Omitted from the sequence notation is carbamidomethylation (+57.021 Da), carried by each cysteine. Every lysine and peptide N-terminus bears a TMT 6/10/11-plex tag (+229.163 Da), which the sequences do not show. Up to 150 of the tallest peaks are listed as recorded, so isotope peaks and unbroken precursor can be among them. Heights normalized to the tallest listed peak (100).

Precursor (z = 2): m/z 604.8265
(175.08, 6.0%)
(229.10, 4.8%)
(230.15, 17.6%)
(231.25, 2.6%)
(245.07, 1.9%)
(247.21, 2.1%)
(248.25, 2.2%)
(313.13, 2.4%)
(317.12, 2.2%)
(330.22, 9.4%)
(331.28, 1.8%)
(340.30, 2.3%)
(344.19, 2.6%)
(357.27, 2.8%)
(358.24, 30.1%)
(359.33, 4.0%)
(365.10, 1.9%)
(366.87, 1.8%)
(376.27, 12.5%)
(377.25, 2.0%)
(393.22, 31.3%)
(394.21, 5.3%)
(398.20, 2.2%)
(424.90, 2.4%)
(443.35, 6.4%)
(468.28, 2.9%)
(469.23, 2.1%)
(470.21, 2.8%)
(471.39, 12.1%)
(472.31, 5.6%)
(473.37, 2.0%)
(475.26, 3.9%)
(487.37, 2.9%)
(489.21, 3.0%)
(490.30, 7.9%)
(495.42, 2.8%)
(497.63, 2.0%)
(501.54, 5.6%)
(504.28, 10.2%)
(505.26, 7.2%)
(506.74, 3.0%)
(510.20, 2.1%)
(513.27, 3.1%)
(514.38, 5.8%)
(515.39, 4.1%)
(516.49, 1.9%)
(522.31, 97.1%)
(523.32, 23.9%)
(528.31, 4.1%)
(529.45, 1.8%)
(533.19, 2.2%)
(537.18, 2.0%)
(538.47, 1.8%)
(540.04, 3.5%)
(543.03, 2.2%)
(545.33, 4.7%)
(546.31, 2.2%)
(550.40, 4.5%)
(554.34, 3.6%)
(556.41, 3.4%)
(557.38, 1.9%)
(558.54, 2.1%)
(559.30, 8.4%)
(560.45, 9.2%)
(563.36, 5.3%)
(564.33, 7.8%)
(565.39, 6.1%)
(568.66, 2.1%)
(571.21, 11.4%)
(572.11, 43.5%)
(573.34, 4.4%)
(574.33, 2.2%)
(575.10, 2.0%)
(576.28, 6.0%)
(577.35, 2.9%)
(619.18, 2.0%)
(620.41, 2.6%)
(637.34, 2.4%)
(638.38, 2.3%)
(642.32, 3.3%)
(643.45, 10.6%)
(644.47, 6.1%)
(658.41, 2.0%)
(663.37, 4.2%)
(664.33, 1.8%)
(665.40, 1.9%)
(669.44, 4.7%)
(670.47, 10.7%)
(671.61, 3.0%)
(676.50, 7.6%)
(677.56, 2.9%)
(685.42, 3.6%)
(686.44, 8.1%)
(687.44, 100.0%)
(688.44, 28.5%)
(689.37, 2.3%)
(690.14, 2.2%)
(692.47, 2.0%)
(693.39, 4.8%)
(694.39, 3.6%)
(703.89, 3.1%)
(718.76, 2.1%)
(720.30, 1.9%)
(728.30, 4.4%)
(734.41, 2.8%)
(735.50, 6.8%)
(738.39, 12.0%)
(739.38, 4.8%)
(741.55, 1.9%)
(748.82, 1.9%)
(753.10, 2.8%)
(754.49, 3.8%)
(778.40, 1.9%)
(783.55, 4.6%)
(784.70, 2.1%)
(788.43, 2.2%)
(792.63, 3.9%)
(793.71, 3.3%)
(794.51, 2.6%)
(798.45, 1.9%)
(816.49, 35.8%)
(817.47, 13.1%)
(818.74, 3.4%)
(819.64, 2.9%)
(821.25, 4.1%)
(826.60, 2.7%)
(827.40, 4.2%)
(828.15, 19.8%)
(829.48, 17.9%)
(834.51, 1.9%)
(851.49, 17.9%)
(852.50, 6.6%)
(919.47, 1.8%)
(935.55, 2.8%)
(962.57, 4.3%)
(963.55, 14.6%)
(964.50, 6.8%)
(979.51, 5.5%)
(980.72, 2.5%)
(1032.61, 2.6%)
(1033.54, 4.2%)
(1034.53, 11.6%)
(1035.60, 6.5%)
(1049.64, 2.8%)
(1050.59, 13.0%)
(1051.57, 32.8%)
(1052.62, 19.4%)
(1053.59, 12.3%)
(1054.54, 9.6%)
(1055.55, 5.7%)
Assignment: QITDEFAR - secure, 99%
Modifications: only the fixed ones; Molecular formula: C50[13C]4H86N13[15N]O17; Share of listed intensity explained: 48%; Bonds covered: 7 of 7; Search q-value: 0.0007; Residues the ladder does not order: none
Explained peaks:
- y1, 175.08
- a1, 330.22
- b1, 358.24
- b1 13C, 359.33
- y3-NH3, 376.27
- y3-NH3 13C, 377.25
- y3, 393.22
- y3 13C, 394.21
- a2, 443.35
- b2, 471.39
- y4-H2O, 504.28
- y4, 522.31
- y4 13C, 523.32
- y5, 637.34
- b4-H2O, 669.44
- b4-NH3, 670.47
- b4-NH3 13C, 671.61
- b4, 687.44
- b4 13C, 688.44
- y6, 738.39
- y6 13C, 739.38
- b5-H2O, 798.45
- b5, 816.49
- b5 13C, 817.47
- y7, 851.49
- y7 13C, 852.50
- b6, 963.55
- b6 13C, 964.50
- b7, 1034.53
- b7 13C, 1035.60

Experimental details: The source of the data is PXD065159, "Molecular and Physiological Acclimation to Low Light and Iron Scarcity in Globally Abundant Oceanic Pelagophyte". Species sampled: Pelagomonas calceolata. The sample: strain: CCMP1756; material: cells; medium: Aquil synthetic seawater; mixed conditions: iron replete, deplete and resupply at high and low light, day and night, plus pooled reference; fraction: 3. The proteins had been digested by trypsin. MS instrument: LTQ Orbitrap Velos | fragmentation: CID. MS2 resolution: low (0.5 m/z tolerance).